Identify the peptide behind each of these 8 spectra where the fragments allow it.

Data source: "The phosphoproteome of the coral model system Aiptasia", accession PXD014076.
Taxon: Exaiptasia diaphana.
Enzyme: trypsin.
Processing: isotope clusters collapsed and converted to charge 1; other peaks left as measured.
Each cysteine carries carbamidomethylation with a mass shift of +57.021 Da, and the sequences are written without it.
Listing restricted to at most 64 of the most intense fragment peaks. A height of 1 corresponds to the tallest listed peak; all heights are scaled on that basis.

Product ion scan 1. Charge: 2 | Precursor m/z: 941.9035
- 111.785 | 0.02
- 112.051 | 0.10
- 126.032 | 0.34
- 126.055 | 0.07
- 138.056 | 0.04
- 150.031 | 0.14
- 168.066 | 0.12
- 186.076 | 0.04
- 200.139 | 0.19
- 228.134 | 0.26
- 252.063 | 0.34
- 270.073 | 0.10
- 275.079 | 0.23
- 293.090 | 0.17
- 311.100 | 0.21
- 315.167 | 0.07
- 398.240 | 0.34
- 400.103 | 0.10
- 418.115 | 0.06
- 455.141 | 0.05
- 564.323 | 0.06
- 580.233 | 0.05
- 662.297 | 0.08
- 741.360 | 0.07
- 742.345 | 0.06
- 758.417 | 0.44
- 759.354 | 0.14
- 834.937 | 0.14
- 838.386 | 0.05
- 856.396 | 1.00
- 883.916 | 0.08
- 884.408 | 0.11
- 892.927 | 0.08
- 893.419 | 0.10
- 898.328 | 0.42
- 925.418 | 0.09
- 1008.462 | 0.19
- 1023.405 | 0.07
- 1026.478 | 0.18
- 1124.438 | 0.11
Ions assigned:
398.24  y4
662.30  y6
856.40  y8
1023.41  y9
228.13  b2
315.17  b3
759.35  b8
1124.44  b11
564.32  y6-H3PO4
758.42  y8-H3PO4
838.39  y8-H2O
925.42  y9-H3PO4
741.36  b8-H2O
742.35  b8-NH3
1026.48  b11-H3PO4
200.14  a2
892.93  prec-H3PO4++
893.42  prec-H3PO4++ 13C
Proposed sequence: NLSSGNSVTS(+79.97)PPPS(+79.97)PGPK (prob. 0.90)
Matched intensity: 52% | From protein: GYF domain-containing protein (A0A913YUP2) | Protein's organism: Exaiptasia diaphana | Order not shown by the fragments: N1-L2, S4-V8, P13-S14, P15-K18

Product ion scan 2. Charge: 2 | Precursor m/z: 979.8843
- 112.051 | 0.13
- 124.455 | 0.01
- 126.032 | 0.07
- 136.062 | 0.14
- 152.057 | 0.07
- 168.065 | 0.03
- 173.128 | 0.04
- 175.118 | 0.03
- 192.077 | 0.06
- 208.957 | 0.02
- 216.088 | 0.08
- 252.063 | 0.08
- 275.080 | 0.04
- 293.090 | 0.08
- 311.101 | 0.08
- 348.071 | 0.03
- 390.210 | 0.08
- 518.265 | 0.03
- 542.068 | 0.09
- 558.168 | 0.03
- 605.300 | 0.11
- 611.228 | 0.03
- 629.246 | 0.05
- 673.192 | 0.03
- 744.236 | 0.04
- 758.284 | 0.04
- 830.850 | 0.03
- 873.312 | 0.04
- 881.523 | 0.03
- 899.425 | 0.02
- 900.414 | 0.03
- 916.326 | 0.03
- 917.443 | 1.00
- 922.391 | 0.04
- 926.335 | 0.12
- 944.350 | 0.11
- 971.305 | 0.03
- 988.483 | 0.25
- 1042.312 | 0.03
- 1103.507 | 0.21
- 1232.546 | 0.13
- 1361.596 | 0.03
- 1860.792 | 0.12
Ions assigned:
175.12  y1
390.21  y3
518.27  y4
605.30  y5
917.44  y8
988.48  y9
1103.51  y10
1232.55  y11
1361.60  y12
971.31  b8
1042.31  b9
899.43  y8-H2O
900.41  y8-NH3
830.85  y15-H3PO4++
629.25  b6-H3PO4
758.28  b7-H3PO4
873.31  b8-H3PO4
944.35  b9-H3PO4
173.13  a2
Proposed sequence: SLDS(+79.97)DEEDAPSQSQSQR (prob. 0.70); S(+79.97)LDSDEEDAPSQSQSQR (prob. 0.25)

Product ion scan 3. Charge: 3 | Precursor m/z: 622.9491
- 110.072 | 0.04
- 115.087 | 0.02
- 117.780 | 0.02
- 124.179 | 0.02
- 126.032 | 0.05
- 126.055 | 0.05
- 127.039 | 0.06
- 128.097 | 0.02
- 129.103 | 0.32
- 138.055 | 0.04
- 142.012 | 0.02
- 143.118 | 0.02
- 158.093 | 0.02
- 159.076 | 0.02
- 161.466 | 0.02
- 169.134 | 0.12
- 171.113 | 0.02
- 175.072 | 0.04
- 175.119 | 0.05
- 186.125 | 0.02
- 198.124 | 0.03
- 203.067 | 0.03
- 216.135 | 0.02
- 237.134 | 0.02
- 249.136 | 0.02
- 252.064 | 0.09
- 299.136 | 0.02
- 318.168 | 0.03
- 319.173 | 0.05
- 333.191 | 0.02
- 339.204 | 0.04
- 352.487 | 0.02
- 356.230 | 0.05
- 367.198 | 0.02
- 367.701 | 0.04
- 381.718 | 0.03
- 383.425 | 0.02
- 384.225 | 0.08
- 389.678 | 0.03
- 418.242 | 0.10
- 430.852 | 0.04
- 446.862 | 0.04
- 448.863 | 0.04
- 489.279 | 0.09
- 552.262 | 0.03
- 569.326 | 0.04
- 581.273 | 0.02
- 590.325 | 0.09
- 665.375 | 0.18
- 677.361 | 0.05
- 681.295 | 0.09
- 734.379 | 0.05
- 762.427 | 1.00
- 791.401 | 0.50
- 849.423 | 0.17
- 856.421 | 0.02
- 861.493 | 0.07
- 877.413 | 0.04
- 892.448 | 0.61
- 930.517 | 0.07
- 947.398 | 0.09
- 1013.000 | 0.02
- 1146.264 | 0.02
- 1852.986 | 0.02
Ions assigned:
175.12  y1
319.17  y3
418.24  y4
489.28  y5
590.33  y6
677.36  y7
734.38  y8
791.40  y9
892.45  y10
203.07  b2
158.09  y1-NH3
681.30  b7-H3PO4
389.68  b8-H3PO4++
877.41  b9-H3PO4
175.07  a2
110.07  imm. H
Proposed sequence: DSGKSHS(+79.97)PVTGGSTAVSGR (prob. 0.80); DSGKS(+79.97)HSPVTGGSTAVSGR (prob. 0.20)

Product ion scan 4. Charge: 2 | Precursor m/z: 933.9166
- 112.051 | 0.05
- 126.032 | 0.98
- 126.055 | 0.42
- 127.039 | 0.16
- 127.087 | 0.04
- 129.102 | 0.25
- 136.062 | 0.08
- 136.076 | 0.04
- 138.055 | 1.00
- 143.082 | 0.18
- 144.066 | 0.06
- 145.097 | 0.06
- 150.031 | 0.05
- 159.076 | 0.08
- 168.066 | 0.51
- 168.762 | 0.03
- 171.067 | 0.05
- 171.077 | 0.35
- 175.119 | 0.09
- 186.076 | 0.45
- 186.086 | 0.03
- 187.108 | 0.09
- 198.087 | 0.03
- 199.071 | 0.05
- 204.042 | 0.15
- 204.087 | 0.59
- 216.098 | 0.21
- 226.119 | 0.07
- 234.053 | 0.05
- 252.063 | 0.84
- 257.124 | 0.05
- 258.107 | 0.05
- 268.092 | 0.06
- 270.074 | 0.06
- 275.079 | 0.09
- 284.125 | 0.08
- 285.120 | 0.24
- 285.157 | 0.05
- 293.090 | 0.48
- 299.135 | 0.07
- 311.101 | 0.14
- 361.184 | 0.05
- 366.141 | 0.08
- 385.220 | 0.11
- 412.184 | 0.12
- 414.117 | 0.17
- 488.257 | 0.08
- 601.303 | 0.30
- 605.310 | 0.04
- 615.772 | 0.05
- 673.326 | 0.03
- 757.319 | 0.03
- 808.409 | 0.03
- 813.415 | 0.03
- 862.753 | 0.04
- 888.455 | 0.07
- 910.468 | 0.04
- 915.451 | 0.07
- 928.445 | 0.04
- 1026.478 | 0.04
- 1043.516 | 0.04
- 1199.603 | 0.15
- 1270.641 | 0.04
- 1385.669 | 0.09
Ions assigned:
385.22  y3
915.45  y8
1043.52  y9
1199.60  y11
1270.64  y12
1385.67  y13
216.10  b2
129.10  y1-H2O
1026.48  y9-NH3
198.09  b2-H2O
199.07  b2-NH3
285.12  b3-H3PO4
Proposed sequence: SQS(+79.97)VDAGVQTSDLNHTK (prob. 0.65); S(+79.97)QSVDAGVQTSDLNHTK (prob. 0.25)
From protein: Sorting nexin-14-like (A0A913YUE0) | Protein's organism: Exaiptasia diaphana

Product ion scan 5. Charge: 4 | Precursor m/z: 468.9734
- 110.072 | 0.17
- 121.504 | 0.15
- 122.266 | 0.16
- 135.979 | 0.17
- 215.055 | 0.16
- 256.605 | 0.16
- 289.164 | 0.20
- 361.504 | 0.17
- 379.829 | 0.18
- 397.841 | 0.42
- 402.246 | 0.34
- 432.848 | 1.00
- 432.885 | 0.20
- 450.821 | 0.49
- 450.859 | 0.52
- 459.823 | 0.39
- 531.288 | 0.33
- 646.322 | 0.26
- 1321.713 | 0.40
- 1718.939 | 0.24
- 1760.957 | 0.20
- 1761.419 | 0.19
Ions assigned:
289.16  y2
402.25  y3
531.29  y4
646.32  y5
110.07  imm. H
Proposed sequence: SGHS(+79.97)PPRKTQADELNR (prob. 0.70); S(+79.97)GHSPPRKTQADELNR (prob. 0.15); SGHSPPRKT(+79.97)QADELNR (prob. 0.05)
From protein: CWF21 domain-containing protein (A0A913WSW5) | Protein's organism: Exaiptasia diaphana

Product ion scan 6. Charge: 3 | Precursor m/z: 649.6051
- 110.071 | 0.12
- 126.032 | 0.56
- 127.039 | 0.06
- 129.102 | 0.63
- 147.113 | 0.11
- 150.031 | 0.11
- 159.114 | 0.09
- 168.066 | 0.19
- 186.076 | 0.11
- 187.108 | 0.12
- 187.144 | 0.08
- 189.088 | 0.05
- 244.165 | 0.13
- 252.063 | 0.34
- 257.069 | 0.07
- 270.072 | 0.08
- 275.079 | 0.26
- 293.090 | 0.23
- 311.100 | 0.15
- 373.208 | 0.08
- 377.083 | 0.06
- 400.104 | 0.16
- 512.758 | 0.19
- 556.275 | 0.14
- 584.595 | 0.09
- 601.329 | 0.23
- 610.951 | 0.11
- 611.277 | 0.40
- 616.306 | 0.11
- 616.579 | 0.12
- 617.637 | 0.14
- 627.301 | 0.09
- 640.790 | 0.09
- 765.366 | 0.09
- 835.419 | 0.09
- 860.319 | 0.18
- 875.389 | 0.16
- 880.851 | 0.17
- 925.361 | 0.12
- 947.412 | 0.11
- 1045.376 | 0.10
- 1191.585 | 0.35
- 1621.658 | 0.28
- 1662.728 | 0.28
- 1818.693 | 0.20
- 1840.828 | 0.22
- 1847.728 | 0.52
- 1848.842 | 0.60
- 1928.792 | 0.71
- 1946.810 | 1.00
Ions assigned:
147.11  y1
373.21  y3
187.11  y3++
1045.38  y9
860.32  y15++
1818.69  y16
765.37  b7
129.10  y1-H2O
947.41  y9-H3PO4
1621.66  y15-H3PO4
1946.81  prec
110.07  imm. H
Proposed sequence: KVSEASYHTSDSDS(+79.97)PEK (prob. 0.40); KVSEASYHTSDS(+79.97)DSPEK (prob. 0.20); KVSEASYHTS(+79.97)DSDSPEK (prob. 0.15); KVSEASYHT(+79.97)SDSDSPEK (prob. 0.10)
From protein: START domain-containing protein (A0A913YAM3) | Protein's organism: Exaiptasia diaphana

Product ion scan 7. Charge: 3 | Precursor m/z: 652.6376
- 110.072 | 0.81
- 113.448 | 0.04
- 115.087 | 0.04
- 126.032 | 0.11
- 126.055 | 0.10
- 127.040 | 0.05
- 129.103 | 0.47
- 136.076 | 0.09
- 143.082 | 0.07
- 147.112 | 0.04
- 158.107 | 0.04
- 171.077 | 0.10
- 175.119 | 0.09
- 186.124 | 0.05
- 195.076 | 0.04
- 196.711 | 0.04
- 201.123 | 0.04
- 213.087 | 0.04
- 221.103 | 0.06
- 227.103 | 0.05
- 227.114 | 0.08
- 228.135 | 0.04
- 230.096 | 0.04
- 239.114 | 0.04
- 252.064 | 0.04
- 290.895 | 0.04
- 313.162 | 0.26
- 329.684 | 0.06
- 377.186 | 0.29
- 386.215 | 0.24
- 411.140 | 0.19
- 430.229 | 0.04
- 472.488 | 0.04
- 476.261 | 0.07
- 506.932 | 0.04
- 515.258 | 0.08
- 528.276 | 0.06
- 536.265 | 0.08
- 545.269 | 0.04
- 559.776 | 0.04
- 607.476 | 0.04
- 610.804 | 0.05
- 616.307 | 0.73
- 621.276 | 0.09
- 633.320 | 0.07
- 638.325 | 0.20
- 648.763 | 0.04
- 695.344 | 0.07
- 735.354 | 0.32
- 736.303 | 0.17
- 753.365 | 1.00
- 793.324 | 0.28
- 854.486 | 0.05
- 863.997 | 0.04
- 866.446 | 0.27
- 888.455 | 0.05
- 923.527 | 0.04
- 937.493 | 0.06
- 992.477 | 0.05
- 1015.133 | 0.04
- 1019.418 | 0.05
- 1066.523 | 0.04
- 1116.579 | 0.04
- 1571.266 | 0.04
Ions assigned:
386.22  y3
515.26  y4
616.31  y5
753.37  y6
377.19  y6++
866.45  y7
937.49  y8
1066.52  y9
610.80  y11++
411.14  b3
621.28  b5
736.30  b6
793.32  b7
1019.42  b9
735.35  y6-H2O
227.11  b2-NH3
313.16  b3-H3PO4
638.33  b6-H3PO4
695.34  b7-H3PO4
992.48  b10-H3PO4
221.10  internal-HT-H2O
227.10  internal-PE
239.11  internal-HT
110.07  imm. H
Proposed sequence: SRS(+79.97)PLDGPEAIHTENRP (prob. 0.90); S(+79.97)RSPLDGPEAIHTENRP (prob. 0.05)
Matched intensity: 69% | From protein: Uncharacterized protein (A0A913WT98) | Protein's organism: Exaiptasia diaphana | Order not shown by the fragments: S1-S3, P4-L5, N15-P17

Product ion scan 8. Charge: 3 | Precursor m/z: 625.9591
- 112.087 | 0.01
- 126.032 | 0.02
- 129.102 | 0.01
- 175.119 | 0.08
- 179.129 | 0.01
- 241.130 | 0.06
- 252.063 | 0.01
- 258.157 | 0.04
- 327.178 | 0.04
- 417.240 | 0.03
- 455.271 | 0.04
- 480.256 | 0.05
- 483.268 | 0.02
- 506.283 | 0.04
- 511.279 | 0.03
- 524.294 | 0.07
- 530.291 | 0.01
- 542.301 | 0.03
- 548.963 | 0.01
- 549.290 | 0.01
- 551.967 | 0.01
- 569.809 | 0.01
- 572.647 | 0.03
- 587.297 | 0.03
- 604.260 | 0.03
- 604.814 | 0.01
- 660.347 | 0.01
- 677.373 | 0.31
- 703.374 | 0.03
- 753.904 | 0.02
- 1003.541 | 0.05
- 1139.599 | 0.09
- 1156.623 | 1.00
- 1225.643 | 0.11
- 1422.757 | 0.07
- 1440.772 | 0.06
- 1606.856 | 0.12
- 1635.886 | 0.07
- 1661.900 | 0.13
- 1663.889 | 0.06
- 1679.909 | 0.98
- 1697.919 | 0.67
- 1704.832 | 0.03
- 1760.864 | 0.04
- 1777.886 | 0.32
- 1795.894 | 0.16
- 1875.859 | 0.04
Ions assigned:
175.12  y1
483.27  y4
677.37  y6
417.24  y7++
530.29  y9++
1156.62  y10
258.16  b2
660.35  y6-NH3
1139.60  y10-NH3
569.81  y10-H2O++
1225.64  y11-H3PO4
241.13  b2-NH3
327.18  b3-H3PO4
455.27  b4-H3PO4
1875.86  prec
480.26  internal-PPER
112.09  imm. R-NH3
Proposed sequence: TRS(+79.97)KS(+79.97)PPERPPPPNR (prob. 0.95)
Matched intensity: 38% | From protein: SH2 domain-containing protein (A0A913WW29) | Protein's organism: Exaiptasia diaphana | Order not shown by the fragments: T1-R2, S3-S5, P7-E8, P12-N14